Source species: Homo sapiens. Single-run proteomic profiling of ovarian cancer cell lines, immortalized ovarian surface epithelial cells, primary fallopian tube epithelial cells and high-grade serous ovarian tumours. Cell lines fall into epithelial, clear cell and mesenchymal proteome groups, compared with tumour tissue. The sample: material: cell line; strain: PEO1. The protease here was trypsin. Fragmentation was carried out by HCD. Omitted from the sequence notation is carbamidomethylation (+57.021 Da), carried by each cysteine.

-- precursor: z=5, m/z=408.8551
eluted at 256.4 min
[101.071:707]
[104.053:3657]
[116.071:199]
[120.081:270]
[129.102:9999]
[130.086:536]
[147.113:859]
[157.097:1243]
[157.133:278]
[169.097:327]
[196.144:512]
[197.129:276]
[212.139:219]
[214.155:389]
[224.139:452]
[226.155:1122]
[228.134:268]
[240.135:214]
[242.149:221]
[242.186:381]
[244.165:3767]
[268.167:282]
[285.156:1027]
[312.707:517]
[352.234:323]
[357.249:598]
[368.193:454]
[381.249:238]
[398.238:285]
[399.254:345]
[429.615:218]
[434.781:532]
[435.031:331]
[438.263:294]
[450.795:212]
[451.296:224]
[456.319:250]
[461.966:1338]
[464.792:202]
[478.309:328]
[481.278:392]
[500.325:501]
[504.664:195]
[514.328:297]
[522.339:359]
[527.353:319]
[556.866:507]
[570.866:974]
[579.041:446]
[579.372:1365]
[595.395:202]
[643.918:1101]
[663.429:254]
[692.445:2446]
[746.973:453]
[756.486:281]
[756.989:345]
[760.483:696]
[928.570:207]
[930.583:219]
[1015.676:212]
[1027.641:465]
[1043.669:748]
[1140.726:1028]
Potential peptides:
  MGVQLKPPALRPKPAVLPK | very high, 99%
Mods: none; Calculated monoisotopic mass: 2039.2442 Da; Precursor error: -2.5 ppm; Explained intensity: 64%; Protein's organism: Homo sapiens; Measured neutral mass: 2039.239 Da; Residues whose order the peaks leave open: M1-L5, A9-K13
Labelled peaks: {"imm Q": 101.071, "imm M": 104.053, "y1-H2O": 129.102, "y1-NH3": 130.086, "y1": 147.113, "y2-H2O": 226.155, "y2": 244.165, "int. PAV": 268.167, "int. GVQ": 285.156, "y6²⁺": 312.707, "y3": 357.249, "int. PAVL": 381.249, "int. GVQL": 398.238, "y12³⁺": 429.615, "y4": 456.319, "y13³⁺": 461.966, "y14³⁺": 504.664, "y5": 527.353, "y11²⁺": 595.395, "y12²⁺": 643.918, "int. PALRPK": 663.429, "y13²⁺": 692.445, "y14²⁺": 756.486, "y14²⁺ iso1": 756.989}